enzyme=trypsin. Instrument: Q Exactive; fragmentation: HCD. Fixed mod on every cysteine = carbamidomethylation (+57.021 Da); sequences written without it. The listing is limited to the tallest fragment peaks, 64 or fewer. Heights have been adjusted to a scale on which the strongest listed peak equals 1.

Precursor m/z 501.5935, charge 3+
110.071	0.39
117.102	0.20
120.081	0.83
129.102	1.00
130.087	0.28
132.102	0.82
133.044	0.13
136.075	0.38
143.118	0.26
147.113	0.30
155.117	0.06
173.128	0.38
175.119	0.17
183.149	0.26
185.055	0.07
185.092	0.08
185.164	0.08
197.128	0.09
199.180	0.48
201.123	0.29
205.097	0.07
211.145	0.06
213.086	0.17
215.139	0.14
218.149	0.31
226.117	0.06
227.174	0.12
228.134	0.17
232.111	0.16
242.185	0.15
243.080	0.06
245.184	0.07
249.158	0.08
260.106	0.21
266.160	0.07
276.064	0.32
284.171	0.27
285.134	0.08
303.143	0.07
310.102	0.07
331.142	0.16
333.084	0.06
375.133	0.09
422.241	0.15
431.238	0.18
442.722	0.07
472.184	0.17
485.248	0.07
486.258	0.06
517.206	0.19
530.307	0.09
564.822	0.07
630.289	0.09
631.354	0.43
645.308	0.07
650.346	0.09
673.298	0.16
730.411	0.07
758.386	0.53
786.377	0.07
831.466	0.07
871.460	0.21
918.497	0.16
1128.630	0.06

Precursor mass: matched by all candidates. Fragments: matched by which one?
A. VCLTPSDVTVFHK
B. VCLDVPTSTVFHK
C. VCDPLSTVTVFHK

C fits best. A count of matched b and y ions gives 7 for A, 6 for B and 12 for C.

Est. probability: 99%
Fragment matches:
ion	m/z
y1-H2O	129.102
immonium F	120.081
y5	631.354
immonium H	110.071
y1	147.113
y1-NH3	130.087
y2	284.171
b2	260.106
y3	431.238
b4	472.184
y8	918.497
a2	232.111
immonium C(cam)	133.044
y4	530.307
b3	375.133
y7	831.466
TVFH internal	485.248
y10++	564.822
y2-H2O	266.160
y10	1128.630